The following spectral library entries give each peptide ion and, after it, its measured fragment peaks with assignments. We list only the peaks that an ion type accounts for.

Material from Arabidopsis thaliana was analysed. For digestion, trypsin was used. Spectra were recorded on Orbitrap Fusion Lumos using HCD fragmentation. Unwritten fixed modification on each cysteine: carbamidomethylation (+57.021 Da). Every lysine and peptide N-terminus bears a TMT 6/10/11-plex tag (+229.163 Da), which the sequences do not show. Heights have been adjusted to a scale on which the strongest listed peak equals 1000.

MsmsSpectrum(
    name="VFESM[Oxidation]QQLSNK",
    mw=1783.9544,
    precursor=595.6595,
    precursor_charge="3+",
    productMz=[230.1703,329.2387,376.2760,476.3076,490.3190,577.3513,587.3344,605.3502,674.3715,690.4348,692.3818,775.4194,801.4652,818.4920,839.4172,967.4760],
    RelativeIntensity=[1000,53,544,106,246,800,88,263,199,345,289,92,59,85,251,114],
    assignment=["intact tag","b1","y1","b2","y2","y3","b3-H2O","b3","b4-H2O","y4","b4","b5-CH4SO","y5-NH3","y5","b5","b6"]
)
ID confidence: confident